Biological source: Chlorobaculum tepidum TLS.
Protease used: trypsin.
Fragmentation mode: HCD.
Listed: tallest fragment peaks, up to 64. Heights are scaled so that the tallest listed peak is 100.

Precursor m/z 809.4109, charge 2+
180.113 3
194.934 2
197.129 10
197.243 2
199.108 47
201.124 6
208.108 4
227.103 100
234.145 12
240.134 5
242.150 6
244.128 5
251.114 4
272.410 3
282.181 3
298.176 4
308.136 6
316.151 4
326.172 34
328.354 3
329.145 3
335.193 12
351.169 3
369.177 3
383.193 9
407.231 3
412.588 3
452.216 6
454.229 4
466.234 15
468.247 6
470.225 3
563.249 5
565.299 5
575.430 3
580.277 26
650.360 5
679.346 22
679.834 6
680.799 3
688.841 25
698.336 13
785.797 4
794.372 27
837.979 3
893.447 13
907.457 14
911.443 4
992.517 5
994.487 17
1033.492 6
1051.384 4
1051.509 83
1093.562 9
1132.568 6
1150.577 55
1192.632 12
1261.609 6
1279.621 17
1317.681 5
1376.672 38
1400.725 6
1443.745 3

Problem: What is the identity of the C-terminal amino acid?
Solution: K, lysine.

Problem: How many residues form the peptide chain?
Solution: Length: 16 residues.

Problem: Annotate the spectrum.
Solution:
- y2 +SK, 234.145
- y3 +T, 335.193
- y4 +M, 466.234
- y5 +N, 580.277
- y6 +V, 679.346
- y7 +D, 794.372
- y8 +I, 907.457
- y8^2, 454.229
- y9 +S, 994.487
- y10 +G, 1051.509
- y11 +V, 1150.577
- y12 +E, 1279.621
- y13 +P, 1376.672
- y13^2, 688.841
- b3 +AAV, 242.150
- b5 +PE, 468.247
- y5-NH3, 563.249
- y10-H2O, 1033.492
- y11-H2O, 1132.568
- y12-H2O, 1261.609
- y13-H2O^2, 679.834
- int VP, 197.129
- int PE-CO, 199.108
- int SI, 201.124
- int PE, 227.103
- int VGS, 244.128
- int SID, 316.151
- int VPE, 326.172
- int DVN, 329.145
- int PEVG, 383.193
- int PEVGS, 470.225

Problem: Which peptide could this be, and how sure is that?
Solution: AAVPEVGSIDVNMTSK - 0.99

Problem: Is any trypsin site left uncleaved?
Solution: Missed sites: 0.

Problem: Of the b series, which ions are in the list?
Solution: b3 and b5.

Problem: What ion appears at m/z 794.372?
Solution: Peak at m/z 794.372, assigned y7: the last 7 residues (DVNMTSK), charge 1+.

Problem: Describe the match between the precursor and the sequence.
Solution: Against the calculated m/z of 809.4113, the error is -0.4 ppm.